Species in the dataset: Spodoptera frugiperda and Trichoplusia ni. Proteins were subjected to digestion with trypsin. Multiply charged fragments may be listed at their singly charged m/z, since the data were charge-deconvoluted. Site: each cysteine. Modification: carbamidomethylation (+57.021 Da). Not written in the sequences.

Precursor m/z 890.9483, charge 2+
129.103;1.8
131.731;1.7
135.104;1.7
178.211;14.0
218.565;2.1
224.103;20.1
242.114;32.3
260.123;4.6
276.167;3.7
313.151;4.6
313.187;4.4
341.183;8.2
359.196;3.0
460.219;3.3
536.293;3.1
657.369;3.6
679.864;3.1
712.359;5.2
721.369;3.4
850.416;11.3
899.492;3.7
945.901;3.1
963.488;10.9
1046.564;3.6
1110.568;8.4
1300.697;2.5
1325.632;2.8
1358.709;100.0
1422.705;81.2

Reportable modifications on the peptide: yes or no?
Yes. Modification entry: oxidation on M14.

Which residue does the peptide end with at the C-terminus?
R, that is, arginine.

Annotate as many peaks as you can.
* 276.167 = y(2)
* 536.293 = y(4)
* 721.369 = y(6)
* 850.416 = y(7)
* 963.488 = y(8)
* 1110.568 = y(9)
* 1325.632 = y(11)
* 1422.705 = y(12)
* 260.123 = b(3)
* 359.196 = b(4)
* 1358.709 = b(13)
* 657.369 = y(6)-CH4SO
* 899.492 = y(8)-CH4SO
* 1046.564 = y(9)-CH4SO
* 242.114 = b(3)-H2O
* 341.183 = b(4)-H2O
* 313.151 = int(PSQ)
* 460.219 = int(PSQF)

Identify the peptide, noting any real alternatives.
- GTTVPSQFIENAIM[Oxidation]TR, probability 99%

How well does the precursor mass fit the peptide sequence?
That is an error of -0.3 ppm, since the calculated m/z is 890.9485.